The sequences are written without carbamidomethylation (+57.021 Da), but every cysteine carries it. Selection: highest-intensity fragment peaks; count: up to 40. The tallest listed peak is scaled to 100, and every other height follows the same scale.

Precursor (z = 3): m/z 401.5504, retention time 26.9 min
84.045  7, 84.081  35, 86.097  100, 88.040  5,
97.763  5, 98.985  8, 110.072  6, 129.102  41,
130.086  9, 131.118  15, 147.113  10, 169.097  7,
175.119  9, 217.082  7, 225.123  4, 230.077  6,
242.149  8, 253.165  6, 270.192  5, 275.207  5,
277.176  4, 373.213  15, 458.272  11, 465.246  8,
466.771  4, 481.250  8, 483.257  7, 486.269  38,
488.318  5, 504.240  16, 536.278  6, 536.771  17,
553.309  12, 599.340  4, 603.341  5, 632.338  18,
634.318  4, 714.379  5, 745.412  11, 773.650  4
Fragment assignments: y1 at 147.113, y5 at 504.240, y6 at 632.338, y7 at 745.412, y7++ at 373.213, y9++ at 481.250, b2 at 242.149, y1-H2O at 129.102, y1-NH3 at 130.086, y10-H2O++ at 536.278, y10-NH3++ at 536.771, b2-NH3 at 225.123, int. TD at 217.082, immonium E-H2O at 84.045, immonium K-NH3 at 84.081, immonium L/I at 86.097, immonium D at 88.040
Match: LQTDIKENGGK (prob. 99%)
PTMs: none
Elemental formula: C50H87N15O19
Theoretical neutral mass: 1201.6303 Da
Precursor mass error: -0.7 ppm
Intensity explained: 63%
Backbone bonds with an ion: 5 of 10
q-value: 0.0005
Order not fixed by the main ion series: L1-Q2, T3-D4, E7-G10

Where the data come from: The sample is from Homo sapiens. The study asks which intracellular pathways PD1 engagement targets in primary human T cells, using phosphoproteomics and PKCθ co-immunoprecipitation. These runs are PKCθ immunoprecipitates from CD4 T cells triggered with TCR-stimulatory beads carrying PDL1 (PD1 triggering) or a control protein (TACI). The digest was prepared with trypsin.